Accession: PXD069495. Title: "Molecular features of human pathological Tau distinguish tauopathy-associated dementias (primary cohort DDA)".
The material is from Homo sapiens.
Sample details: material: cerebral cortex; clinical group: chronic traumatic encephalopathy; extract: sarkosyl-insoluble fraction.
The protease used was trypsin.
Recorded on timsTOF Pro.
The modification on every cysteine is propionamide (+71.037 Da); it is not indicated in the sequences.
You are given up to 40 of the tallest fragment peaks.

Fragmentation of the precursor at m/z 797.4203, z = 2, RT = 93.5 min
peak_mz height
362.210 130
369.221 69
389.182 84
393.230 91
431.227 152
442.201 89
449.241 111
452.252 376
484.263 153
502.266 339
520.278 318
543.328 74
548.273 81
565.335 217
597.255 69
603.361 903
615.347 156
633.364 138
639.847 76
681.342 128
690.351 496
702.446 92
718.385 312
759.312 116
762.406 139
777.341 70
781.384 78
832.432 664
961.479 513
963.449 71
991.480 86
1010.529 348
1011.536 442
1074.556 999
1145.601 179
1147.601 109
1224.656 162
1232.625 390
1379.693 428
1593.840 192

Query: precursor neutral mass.
1592.826 Da, where the mass equals 2 times (m/z − 1.00728).

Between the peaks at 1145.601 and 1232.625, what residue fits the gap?
Gap of 87.024 observed, consistent with residue mass 87.032 for serine (S).

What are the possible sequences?
TIFSALENDPLFAR
Match probability: 99%

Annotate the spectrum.
y9 1074.556, y5 603.361, y7 832.432, y8 961.479, y12++ 690.351, y12 1379.693, y11 1232.625, b5-H2O 502.266, b5 520.278, y6 718.385, prec 1593.840, y10 1145.601, b6-H2O 615.347, b4-H2O 431.227, b7 762.406, b6 633.364, b3 362.210, y12-H2O++ 681.342, b4 449.241, y3 393.230, b9 991.480

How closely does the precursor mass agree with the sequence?
Error +3.9 ppm vs. calculated m/z 797.4172.

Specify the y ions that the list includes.
y3, y5, y6, y7, y8, y9, y10, y11 and y12.